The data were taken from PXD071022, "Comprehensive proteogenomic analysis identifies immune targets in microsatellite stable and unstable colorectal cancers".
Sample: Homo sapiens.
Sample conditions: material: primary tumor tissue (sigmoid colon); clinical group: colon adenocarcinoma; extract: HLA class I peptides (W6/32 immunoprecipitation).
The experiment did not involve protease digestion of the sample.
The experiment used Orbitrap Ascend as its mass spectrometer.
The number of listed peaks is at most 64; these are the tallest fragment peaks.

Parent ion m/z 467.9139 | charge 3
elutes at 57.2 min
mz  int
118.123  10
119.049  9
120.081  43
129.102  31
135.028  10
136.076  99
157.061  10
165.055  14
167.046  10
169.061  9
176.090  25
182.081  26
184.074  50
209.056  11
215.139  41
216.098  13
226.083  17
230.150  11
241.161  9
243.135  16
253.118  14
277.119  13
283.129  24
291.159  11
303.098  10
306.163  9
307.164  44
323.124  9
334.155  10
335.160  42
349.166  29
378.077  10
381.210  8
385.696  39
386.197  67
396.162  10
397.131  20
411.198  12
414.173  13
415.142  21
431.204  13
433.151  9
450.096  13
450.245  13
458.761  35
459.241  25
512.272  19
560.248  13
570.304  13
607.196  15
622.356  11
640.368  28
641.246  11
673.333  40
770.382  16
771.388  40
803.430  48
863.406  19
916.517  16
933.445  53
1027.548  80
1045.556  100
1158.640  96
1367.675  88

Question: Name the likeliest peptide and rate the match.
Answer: NELELYKTKTY
How sure: near certain

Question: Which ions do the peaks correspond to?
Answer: 136.076 = imm Y, 182.081 = y1, 216.098 = a2, 226.083 = b2-H2O, 283.129 = y2, 450.245 = y7-NH3++, 458.761 = y7++, 512.272 = y4, 622.356 = y5-H2O, 640.368 = y5, 803.430 = y6, 916.517 = y7, 1027.548 = y8-H2O, 1045.556 = y8, 1158.640 = y9

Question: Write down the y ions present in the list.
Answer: y1, y2, y4, y5, y6, y7, y8 and y9.

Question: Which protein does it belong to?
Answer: Solute carrier family 12 member 2 (SLC12A2, P55011), residues 1137 to 1147.